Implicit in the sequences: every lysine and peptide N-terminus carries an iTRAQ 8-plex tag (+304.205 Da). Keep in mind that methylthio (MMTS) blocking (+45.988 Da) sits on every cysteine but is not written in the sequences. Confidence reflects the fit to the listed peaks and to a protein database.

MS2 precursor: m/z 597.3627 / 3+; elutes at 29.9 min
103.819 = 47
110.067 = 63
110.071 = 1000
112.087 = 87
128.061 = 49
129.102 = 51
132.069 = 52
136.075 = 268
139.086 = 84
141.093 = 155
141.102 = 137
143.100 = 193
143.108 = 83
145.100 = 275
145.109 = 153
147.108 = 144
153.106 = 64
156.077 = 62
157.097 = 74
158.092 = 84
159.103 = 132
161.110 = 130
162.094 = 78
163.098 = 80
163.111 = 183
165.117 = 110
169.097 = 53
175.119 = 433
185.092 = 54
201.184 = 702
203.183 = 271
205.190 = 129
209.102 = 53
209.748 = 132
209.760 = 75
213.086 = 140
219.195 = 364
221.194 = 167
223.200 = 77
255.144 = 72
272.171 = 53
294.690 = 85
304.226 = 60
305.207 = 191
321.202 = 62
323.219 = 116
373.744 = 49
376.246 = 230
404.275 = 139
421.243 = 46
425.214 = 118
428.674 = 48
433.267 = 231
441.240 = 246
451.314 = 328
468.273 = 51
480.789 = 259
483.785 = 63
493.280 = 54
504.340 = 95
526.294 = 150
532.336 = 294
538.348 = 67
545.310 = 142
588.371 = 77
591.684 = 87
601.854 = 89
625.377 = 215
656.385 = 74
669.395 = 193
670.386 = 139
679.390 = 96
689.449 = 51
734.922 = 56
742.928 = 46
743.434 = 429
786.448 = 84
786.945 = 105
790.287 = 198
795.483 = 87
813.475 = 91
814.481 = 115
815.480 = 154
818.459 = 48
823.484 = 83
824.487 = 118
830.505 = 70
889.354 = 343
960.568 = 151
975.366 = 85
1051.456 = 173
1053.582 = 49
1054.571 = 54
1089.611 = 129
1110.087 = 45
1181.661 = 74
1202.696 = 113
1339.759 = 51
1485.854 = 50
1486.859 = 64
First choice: ATLRVDEIHK [95%]
Modified residues: only the fixed ones; Chemical formula: C65[13C]14H136N22[15N]2O22; Error: -0.5 ppm; Explained intensity: 23%
Fragment annotation:
m/z 110.071: imm H
m/z 451.314: y1
m/z 480.789: b6++
m/z 376.246: b1
m/z 960.568: b6
m/z 545.310: b7++
m/z 670.386: b9++
m/z 1089.611: b7
m/z 1202.696: b8
m/z 813.475: y4-NH3
m/z 601.854: b8++
m/z 112.087: imm R-NH3
m/z 591.684: precursor-NH3+++
m/z 294.690: y2++
m/z 588.371: y2
m/z 830.505: y4
m/z 1339.759: b9
m/z 373.744: b4++

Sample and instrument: Taxon: Triticum aestivum. Conditions of this sample: strain: near-isogenic line pair qDSI.4B.1-8; material: flag leaf; time: 7 days after anthesis; fraction: 8. The digestion used trypsin. The spectra were recorded on Q Exactive HF.